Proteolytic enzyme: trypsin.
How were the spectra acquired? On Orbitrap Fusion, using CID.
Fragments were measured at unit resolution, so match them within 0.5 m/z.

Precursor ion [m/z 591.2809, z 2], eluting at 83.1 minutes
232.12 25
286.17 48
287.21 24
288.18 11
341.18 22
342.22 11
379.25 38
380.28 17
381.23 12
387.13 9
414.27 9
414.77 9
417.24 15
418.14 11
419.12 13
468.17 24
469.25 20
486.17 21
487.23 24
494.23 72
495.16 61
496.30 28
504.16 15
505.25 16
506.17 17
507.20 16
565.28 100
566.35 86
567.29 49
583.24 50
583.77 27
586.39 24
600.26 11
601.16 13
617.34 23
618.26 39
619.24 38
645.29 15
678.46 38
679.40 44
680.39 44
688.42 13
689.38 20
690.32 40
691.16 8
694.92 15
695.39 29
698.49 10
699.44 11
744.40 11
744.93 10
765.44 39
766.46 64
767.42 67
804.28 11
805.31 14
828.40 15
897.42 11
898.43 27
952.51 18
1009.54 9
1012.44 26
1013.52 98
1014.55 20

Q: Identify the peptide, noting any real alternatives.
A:
1. VADMSLADFGR: confident, 99%

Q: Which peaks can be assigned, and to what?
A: {"y2": 232.12, "b3": 286.17, "y3": 379.25, "b4": 417.24, "b5-H2O": 486.17, "y4": 494.23, "b5": 504.16, "y5": 565.28, "b6": 617.34, "y6": 678.46, "b7": 688.42, "y7": 765.44}

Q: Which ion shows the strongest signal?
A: Peak m/z 565.28 -> y5: the last 5 residues (ADFGR), charge 1+.

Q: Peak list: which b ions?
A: b3, b4, b5, b6 and b7.

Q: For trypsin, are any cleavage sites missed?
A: None present.

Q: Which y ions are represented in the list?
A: y2, y3, y4, y5, y6 and y7.